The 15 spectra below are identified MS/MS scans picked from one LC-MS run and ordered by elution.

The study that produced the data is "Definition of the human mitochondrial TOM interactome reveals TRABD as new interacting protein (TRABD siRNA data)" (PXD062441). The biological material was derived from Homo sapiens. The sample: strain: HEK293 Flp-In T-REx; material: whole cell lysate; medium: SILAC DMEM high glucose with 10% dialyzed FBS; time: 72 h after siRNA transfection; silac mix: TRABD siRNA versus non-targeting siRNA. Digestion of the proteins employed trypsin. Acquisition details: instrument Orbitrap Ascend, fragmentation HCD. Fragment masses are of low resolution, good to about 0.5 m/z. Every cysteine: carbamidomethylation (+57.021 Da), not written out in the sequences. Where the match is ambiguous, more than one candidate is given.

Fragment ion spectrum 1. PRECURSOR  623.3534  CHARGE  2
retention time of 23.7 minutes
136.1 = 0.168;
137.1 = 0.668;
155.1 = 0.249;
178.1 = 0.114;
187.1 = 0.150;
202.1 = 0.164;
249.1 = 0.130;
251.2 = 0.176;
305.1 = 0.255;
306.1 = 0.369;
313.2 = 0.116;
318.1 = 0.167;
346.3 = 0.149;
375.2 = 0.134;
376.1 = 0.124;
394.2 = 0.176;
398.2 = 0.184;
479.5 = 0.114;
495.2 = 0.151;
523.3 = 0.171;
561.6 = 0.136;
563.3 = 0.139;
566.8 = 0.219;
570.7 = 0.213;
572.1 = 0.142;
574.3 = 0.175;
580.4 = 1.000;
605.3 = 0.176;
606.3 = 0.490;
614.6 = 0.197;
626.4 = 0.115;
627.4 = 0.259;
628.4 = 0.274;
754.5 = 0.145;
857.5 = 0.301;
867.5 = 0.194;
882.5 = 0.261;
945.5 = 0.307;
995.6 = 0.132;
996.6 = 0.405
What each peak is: 155.1: y1 +K(+8) | 626.4: y5 | 754.5: y6 +Q | 867.5: y7 +L | 996.6: y8 +E | 566.8: y9(2+) +K(+8) | 137.1: y1-H2O | 495.2: y4-NH3 | 945.5: b8-NH3 | 614.6: parent-H2O(2+)
ID: LK(+8)ELQNEVEK(+8) (prob. 99%)

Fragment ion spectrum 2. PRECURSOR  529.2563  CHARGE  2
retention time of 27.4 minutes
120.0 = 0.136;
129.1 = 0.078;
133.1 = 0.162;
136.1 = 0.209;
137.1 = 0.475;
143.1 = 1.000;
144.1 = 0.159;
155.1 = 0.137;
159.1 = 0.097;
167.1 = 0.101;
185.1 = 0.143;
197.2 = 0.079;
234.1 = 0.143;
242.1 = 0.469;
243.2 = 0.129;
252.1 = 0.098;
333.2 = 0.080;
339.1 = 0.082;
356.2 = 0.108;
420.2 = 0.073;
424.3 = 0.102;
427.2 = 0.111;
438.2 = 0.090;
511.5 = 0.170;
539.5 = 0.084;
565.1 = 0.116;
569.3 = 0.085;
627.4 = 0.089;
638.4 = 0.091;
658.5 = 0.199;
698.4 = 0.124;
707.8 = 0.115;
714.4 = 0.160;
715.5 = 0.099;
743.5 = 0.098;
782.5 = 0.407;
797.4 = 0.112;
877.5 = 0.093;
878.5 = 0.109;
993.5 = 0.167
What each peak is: 155.1: y1 +K(+8) | 424.3: y4 +GVI | 539.5: y5 +D | 638.4: y6 +V | 782.5: y8 +GS | 333.2: b3 +DCG | 420.2: b4 +S | 137.1: y1-H2O
ID: DCGSVDGVIK(+8) (prob. 90%)

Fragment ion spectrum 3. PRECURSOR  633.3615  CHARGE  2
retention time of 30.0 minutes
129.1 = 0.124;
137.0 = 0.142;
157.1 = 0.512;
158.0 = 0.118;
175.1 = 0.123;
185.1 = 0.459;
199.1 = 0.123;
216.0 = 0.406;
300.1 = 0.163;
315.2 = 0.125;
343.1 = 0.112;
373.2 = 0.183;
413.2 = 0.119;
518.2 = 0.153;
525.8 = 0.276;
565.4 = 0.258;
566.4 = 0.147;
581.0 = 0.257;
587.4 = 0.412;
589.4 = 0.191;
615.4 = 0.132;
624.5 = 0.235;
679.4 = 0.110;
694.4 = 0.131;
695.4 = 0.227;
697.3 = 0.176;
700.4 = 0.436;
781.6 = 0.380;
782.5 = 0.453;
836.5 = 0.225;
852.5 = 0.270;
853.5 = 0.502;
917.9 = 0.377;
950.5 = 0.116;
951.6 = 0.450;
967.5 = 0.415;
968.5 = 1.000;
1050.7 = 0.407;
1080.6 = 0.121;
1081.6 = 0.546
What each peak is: 185.1: y1 +R(+10) | 373.2: y3 +TS | 587.4: y5 +TL | 700.4: y6 +L | 836.5: y7 +K(+8) | 951.6: y8 +D | 1050.7: y9 +V | 525.8: y9(2+) | 216.0: b2 +SQ | 315.2: b3 +V | 679.4: b6 +DK(+8)L | 1081.6: b10 | 581.0: y10-H2O(2+) | 199.1: b2-NH3 | 413.2: b4-NH3 | 624.5: parent-H2O(2+)
ID: SQVDK(+8)LTLTSR(+10) (prob. 99%)

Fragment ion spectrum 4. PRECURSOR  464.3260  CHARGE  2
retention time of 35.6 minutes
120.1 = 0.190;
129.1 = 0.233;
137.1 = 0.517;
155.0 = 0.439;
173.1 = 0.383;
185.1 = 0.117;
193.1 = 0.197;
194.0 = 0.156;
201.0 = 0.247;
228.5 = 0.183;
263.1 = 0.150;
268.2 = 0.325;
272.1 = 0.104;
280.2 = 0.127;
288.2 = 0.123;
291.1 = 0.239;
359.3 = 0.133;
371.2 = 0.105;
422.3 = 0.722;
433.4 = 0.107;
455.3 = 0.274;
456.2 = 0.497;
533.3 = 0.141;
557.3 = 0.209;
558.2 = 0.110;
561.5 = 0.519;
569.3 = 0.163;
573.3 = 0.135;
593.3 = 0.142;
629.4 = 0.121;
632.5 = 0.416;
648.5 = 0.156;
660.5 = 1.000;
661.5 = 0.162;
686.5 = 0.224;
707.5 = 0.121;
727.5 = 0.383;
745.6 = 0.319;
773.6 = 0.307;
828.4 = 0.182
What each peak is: 155.0: y1 +K(+8) | 268.2: y2 +I | 648.5: y6 | 280.2: b2 +LR(+10) | 561.5: b5 +PIA | 660.5: b6 +V | 773.6: b7 +I | 137.1: y1-H2O | 263.1: b2-NH3 | 359.3: b3-H2O | 455.3: parent-H2O(2+) | 456.2: parent-NH3(2+) | 661.5: b6 isotope
ID: LR(+10)PIAVIK(+8) (prob. 99%)

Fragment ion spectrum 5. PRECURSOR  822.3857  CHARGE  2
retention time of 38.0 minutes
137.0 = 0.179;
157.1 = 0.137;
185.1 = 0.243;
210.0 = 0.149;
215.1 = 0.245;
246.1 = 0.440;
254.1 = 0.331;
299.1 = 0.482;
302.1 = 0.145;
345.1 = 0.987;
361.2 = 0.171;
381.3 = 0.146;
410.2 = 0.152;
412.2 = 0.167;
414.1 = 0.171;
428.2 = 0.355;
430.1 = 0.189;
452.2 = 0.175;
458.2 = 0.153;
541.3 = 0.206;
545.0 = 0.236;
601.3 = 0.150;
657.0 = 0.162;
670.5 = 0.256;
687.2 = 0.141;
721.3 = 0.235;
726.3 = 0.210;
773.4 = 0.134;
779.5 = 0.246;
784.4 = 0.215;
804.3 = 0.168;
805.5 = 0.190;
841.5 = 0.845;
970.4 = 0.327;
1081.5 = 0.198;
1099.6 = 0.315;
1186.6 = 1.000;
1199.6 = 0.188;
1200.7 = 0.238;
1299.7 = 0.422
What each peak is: 299.1: y3 +SGK(+8) | 428.2: y4 +E | 541.3: y5 +I | 670.5: y6 +E | 784.4: y7 +N | 841.5: y8 +G | 970.4: y9 +E | 1099.6: y10 +E | 1186.6: y11 +S | 1299.7: y12 +L | 185.1: b2 +LA | 345.1: b3 +C | 458.2: b4 +L | 137.0: y1-H2O | 410.2: y4-H2O | 412.2: y8-H2O(2+) | 1081.5: y10-H2O | 721.3: y13-H2O(2+) | 157.1: a2
ID: LACLSEEGNEIESGK(+8) (prob. 99%)

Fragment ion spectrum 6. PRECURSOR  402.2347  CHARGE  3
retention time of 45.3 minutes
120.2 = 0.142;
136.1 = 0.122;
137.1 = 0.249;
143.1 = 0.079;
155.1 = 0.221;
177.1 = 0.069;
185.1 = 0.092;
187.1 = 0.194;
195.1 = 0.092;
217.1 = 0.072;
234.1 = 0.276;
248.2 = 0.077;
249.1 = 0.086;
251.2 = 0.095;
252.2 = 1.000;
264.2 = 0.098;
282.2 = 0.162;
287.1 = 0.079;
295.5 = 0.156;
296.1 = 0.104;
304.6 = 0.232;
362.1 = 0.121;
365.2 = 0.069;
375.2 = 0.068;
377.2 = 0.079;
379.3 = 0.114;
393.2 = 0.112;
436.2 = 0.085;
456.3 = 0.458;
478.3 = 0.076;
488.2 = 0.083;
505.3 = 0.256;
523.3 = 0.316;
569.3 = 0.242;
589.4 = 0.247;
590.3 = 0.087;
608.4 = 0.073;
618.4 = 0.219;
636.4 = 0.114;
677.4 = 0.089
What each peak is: 155.1: y1 +K(+8) | 252.2: y2 +P | 456.3: y4 +GF | 569.3: y5 +L | 379.3: b3 +LQH | 436.2: b4 +G | 523.3: b5 +S | 636.4: b6 +I | 375.2: b7(2+) +L | 137.1: y1-H2O | 505.3: b5-H2O | 120.2: immonium F
ID: LQHGSILGFPK(+8) (prob. 99%)

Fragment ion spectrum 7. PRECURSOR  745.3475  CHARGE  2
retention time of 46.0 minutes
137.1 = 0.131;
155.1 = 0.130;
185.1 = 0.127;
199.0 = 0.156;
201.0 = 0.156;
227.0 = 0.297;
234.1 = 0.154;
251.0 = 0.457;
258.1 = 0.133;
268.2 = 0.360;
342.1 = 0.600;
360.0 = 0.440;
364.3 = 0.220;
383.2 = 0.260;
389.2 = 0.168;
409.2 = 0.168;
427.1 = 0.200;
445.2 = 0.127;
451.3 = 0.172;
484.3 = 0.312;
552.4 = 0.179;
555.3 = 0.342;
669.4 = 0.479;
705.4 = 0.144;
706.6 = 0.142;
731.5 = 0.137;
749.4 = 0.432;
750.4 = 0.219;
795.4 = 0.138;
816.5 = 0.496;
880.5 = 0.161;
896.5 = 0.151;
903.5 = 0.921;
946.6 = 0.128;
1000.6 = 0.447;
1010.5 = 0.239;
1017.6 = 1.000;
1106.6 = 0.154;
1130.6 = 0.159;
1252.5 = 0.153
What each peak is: 155.1: y1 +K(+8) | 268.2: y2 +L | 383.2: y3 +D | 484.3: y4 +T | 555.3: y5 +A | 669.4: y6 +N | 816.5: y7 +F | 409.2: y7(2+) | 903.5: y8 +S | 1017.6: y9 +N | 1130.6: y10 +L | 360.0: b3 +EDD | 137.1: y1-H2O | 227.0: b2-H2O | 342.1: b3-H2O | 445.2: a4
ID: EDDLNSFNATDLK(+8) (prob. 99%)

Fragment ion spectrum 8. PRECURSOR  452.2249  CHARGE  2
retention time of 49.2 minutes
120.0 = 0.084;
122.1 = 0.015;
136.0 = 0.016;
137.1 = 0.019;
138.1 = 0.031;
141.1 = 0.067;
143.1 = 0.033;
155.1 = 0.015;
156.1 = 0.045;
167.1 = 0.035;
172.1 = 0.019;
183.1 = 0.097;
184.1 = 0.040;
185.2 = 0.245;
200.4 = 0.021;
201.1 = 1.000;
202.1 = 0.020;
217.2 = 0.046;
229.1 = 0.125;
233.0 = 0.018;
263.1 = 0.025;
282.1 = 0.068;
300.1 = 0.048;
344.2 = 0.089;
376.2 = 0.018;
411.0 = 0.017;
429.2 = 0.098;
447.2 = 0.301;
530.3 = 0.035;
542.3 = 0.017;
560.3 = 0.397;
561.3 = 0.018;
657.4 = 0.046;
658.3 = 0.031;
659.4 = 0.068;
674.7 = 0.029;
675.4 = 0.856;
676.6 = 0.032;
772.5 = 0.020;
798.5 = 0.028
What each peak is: 185.2: y1 +R(+10) | 300.1: y2 +D | 447.2: y3 +F | 560.3: y4 +I | 675.4: y5 +D | 229.1: b2 +DL | 344.2: b3 +D | 167.1: y1-H2O | 282.1: y2-H2O | 542.3: y4-H2O | 657.4: y5-H2O | 201.1: a2 | 429.2: y3-H2O or a4 | 120.0: immonium F | 561.3: y4 isotope | 676.6: y5 isotope
ID: DLDIFDR(+10) (prob. 99%)

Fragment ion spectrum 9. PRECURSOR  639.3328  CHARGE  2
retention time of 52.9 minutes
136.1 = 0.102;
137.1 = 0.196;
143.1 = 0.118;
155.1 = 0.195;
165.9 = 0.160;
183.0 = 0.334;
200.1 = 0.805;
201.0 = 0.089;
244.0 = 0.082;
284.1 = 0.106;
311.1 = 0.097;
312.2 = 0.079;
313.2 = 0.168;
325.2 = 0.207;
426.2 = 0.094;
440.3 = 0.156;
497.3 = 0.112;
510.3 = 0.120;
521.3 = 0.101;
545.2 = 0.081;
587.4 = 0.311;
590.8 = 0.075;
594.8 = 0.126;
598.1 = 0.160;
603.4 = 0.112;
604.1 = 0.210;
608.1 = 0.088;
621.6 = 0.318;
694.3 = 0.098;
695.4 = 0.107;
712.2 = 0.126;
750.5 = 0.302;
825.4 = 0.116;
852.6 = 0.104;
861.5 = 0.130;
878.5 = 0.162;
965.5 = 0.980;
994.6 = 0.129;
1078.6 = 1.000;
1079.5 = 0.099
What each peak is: 155.1: y1 +K(+8) | 325.2: y3 +AV | 440.3: y4 +D | 587.4: y5 +F | 750.5: y6 +Y | 878.5: y7 +Q | 965.5: y8 +S | 1078.6: y9 +L | 604.1: y10(2+) +Q | 200.1: b2 +AQ | 313.2: b3 +L | 137.1: y1-H2O | 861.5: y7-NH3 | 594.8: y10-H2O(2+) | 183.0: b2-NH3 | 510.3: b5-H2O | 136.1: immonium Y | 1079.5: y9 isotope
ID: AQLSQYFDAVK(+8) (prob. 99%)

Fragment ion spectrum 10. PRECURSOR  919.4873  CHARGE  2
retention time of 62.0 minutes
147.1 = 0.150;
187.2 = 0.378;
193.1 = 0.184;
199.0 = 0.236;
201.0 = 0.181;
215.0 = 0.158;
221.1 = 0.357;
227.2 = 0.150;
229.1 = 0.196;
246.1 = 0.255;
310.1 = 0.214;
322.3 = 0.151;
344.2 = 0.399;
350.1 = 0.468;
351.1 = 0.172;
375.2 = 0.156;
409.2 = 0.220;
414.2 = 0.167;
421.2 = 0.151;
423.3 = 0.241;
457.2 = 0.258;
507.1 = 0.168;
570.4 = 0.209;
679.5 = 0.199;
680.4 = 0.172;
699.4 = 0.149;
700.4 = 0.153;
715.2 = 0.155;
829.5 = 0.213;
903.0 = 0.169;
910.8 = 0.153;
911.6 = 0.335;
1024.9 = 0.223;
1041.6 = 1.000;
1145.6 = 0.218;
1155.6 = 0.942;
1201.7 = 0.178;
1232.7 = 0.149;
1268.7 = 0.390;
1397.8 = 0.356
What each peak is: 829.5: y7 | 1041.6: y9 +PD | 1155.6: y10 +N | 1268.7: y11 +I | 1397.8: y12 +E | 699.4: y12(2+) | 227.2: b2 +LI | 570.4: b5 +TIE | 310.1: b3-H2O | 423.3: b4-H2O | 910.8: parent-H2O(2+)
ID: LITIEINPDCAAITQR(+10) (prob. 90%)

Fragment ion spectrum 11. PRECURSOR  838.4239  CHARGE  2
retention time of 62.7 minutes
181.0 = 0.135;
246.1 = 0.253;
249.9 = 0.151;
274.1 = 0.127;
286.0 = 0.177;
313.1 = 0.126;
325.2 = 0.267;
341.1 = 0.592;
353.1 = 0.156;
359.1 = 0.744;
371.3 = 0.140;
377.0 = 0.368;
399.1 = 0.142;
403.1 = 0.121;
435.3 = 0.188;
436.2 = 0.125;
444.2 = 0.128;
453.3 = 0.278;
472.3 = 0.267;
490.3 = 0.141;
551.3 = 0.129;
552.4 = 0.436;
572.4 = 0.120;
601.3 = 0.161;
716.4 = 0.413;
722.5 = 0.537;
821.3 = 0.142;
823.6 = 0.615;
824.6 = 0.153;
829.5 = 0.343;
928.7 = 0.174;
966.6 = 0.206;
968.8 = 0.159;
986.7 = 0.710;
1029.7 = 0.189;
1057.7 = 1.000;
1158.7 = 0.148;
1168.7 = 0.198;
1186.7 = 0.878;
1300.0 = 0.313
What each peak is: 325.2: y3 +GLK(+8) | 453.3: y4 +Q | 552.4: y5 +V | 722.5: y7 +GI | 823.6: y8 +T | 986.7: y9 +Y | 1057.7: y10 +A | 1186.7: y11 +E | 1300.0: y12 +L | 377.0: b3 +ESC | 490.3: b4 +L | 435.3: y4-H2O | 1168.7: y11-H2O | 359.1: b3-H2O | 472.3: b4-H2O | 601.3: b5-H2O | 829.5: parent-H2O(2+) | 824.6: y8 isotope
ID: ESCLEAYTGIVQGLK(+8) (prob. 99%)

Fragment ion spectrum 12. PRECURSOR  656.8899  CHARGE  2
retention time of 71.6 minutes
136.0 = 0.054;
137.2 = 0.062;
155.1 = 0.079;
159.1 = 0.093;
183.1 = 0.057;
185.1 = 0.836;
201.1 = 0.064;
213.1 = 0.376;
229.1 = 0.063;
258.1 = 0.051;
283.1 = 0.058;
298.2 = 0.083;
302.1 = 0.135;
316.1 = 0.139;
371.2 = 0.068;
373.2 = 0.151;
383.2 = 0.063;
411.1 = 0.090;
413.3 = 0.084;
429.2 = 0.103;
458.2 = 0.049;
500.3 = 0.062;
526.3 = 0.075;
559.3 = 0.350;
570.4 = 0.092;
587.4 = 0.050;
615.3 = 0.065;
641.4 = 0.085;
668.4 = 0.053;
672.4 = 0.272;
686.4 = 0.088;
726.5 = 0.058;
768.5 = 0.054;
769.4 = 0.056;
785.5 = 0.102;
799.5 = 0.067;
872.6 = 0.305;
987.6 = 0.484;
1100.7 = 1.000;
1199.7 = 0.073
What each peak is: 155.1: y1 +K(+8) | 302.1: y2 +F | 373.2: y3 +A | 559.3: y4 +W | 672.4: y5 +I | 785.5: y6 +I | 872.6: y7 +S | 987.6: y8 +D | 1100.7: y9 +L | 1199.7: y10 +V | 213.1: b2 +LV | 641.4: b6 | 137.2: y1-H2O | 768.5: y6-NH3 | 185.1: a2 | 298.2: a3 | 413.3: a4 | 500.3: a5 | 726.5: a7 | 159.1: immonium W
ID: LVLDSIIWAFK(+8) (prob. 99%)

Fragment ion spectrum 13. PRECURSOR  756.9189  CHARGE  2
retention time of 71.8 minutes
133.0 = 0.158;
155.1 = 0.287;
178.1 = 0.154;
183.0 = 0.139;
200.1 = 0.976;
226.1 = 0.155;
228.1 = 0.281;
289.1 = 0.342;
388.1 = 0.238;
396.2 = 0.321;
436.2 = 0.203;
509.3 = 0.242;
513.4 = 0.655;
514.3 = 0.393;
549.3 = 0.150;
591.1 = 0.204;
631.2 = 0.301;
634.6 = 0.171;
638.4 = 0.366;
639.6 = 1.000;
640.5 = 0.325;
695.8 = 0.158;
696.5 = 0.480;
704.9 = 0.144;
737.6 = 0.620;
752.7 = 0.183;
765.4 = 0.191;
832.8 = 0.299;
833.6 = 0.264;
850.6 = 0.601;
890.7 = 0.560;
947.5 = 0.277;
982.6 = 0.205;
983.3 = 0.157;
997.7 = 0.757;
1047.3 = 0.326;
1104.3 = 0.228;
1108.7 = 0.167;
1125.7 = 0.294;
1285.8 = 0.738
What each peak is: 155.1: y1 +K(+8) | 226.1: y2 +A | 396.2: y4 +GL | 509.3: y5 +I | 638.4: y6 +E | 737.6: y7 +V | 850.6: y8 +L | 997.7: y9 +F | 1125.7: y10 +Q | 1285.8: y11 +C | 228.1: b2 +NI | 388.1: b3 +C | 1108.7: y10-NH3 | 634.6: y11-H2O(2+) | 200.1: a2
ID: NICQFLVEIGLAK(+8) (prob. 99%)

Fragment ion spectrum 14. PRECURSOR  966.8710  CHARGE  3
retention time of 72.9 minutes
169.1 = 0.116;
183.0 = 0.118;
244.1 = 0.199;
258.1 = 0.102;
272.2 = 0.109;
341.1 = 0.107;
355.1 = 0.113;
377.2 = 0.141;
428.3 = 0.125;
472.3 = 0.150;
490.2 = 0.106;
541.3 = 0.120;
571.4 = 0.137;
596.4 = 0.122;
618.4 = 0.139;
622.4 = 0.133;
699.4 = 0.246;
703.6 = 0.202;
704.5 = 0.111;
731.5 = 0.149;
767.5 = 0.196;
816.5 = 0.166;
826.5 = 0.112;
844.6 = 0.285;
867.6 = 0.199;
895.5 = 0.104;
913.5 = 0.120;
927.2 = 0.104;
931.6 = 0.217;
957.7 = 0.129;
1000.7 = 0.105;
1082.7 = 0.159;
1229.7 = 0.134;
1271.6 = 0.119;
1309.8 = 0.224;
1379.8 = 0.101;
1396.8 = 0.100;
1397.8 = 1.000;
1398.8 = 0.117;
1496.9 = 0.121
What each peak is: 596.4: y5 | 867.6: y8 +GTI | 1082.7: y10 +NT | 1229.7: y11 +F | 1397.8: y13 +PA | 699.4: y13(2+) | 1496.9: y14 +V | 377.2: b3 +TFQ | 490.2: b4 +L | 618.4: b5 +Q | 731.5: b6 +L | 844.6: b7 +L | 931.6: b8 +S | 1379.8: y13-H2O | 927.2: y18-H2O(2+) | 472.3: b4-H2O | 913.5: b8-H2O | 1000.7: a9 | 826.5: b16-H2O(2+) or b7-H2O | 1398.8: y13 isotope
ID: TFQLQLLSPSSSIVPAFNTGTITQVIK(+8) (prob. 99%)

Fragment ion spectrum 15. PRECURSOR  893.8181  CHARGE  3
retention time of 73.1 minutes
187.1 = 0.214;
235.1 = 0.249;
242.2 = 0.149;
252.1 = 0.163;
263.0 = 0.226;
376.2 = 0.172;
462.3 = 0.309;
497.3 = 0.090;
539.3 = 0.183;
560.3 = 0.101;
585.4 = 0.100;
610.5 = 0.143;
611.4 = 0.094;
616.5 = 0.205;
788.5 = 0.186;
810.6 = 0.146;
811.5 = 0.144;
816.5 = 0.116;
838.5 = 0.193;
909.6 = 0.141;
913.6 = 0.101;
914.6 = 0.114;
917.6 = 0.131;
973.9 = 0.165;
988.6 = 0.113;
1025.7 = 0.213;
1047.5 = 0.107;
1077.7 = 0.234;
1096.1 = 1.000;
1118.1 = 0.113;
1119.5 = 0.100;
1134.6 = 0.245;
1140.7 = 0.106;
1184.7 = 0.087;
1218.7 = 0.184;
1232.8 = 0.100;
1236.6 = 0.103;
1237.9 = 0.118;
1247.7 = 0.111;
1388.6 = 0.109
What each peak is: 252.1: y2 +PK(+8) | 462.3: y4 +PL | 838.5: y7 +YNV | 909.6: y8 +A | 1077.7: y10 +PA | 539.3: y10(2+) | 1134.6: y11 +G | 1247.7: y12 +L | 235.1: y2-NH3 | 187.1: a2 | 1184.7: y21(2+) or b10-H2O
ID: TIPYSDK(+8)LFEMVLGPAAYNVPLPK(+8) (prob. 90%)